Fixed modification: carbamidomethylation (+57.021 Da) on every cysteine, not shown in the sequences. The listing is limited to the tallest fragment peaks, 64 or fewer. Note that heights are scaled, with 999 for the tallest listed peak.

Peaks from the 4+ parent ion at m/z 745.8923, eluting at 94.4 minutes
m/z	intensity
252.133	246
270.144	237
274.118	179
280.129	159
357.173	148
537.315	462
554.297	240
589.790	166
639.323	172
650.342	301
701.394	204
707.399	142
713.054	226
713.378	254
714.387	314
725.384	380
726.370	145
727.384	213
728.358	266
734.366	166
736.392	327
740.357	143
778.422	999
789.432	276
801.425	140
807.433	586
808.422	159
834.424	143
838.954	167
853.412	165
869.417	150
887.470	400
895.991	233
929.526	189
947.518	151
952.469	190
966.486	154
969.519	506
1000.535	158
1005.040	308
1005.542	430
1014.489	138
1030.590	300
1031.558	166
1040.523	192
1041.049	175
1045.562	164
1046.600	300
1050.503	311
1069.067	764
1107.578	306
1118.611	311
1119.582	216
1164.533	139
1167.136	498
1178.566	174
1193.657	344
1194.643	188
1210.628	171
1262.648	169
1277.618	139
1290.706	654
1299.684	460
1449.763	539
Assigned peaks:
b3-H2O 270.144
SW internal 274.118
b4-H2O 357.173
y6 701.394
y19^3 713.054
y12^2 725.384
y21^3 778.422
y13^2 789.432
y22^3 807.433
y14^2 838.954
y7 887.470
y15^2 895.991
y16^2 969.519
y17^2 1005.040
y17^2 iso1 1005.542
y18-H2O^2 1031.558
y19^2 1069.067
y20^2 1118.611
y21^2 1167.136
y22^2 1210.628
y12 1449.763
Candidates, best first:
- VSTSWSPVGAAFNVKPQSHLWNLLGER, probability 90%
Molecular formula: C136H206N38O38 | Bond coverage: 12 of 26 | Protein: Mitochondrial intermediate peptidase (Mipep, A6H611) | Taxon: Mus musculus | Observed mass: 2979.540 Da

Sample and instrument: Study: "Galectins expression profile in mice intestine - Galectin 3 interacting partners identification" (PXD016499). Organism of origin: Mus musculus. Sample details: strain: C57BL/6; material: jejunum enterocytes. Cleaved with trypsin. Fragmented by HCD.